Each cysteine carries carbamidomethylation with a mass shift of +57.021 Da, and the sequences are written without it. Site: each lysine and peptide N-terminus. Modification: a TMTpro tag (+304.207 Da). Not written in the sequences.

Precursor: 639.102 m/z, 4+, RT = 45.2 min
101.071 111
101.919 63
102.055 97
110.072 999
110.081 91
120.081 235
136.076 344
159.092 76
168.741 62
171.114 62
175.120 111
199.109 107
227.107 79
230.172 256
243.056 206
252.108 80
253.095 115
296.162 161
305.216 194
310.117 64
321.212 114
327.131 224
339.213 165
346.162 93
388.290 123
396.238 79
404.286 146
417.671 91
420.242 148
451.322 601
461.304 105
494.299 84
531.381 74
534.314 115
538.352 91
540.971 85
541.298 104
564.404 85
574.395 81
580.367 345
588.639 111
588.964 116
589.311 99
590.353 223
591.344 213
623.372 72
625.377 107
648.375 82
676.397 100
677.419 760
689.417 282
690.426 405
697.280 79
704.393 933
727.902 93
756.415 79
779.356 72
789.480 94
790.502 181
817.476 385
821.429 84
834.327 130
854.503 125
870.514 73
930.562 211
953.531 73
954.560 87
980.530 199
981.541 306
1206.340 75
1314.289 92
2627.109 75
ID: DLGNIIHNLCGHDLPEK
Confidence: 99%
Other possibilities: none close
Formula: C99[13C]14H183N27[15N]4O33S
Calculated mass: 2552.3666 Da
Matched intensity: 51%
Bond coverage: 12 of 16
Source protein: Phosphoinositide 3-kinase regulatory subunit 4 (Pik3r4, Q8VD65)
Residues: 349-365
Fragment matches: 102.06 is immonium E | 110.07 is immonium H | 171.11 is internal-LG | 252.11 is internal-HN | 253.10 is internal-HD | 305.22 is tag ion | 310.12 is internal-GHD | 339.21 is y3^2 | 420.24 is b1 | 451.32 is y1 | 534.31 is b7^2 | 541.30 is y7-H2O^2 | 580.37 is y2 | 588.64 is b13^3 | 590.35 is b3 | 591.34 is b8^2 | 676.40 is a4 | 677.42 is y3 | 704.39 is b4 | 727.90 is b10^2 | 789.48 is a5 | 790.50 is y4 | 817.48 is b5 | 930.56 is b6

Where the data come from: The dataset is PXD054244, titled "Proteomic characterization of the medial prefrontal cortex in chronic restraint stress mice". This one is from Mus musculus. Experimental condition: material: medial prefrontal cortex. Enzymatic digestion was performed using trypsin. Instrument of acquisition: Orbitrap Fusion Lumos.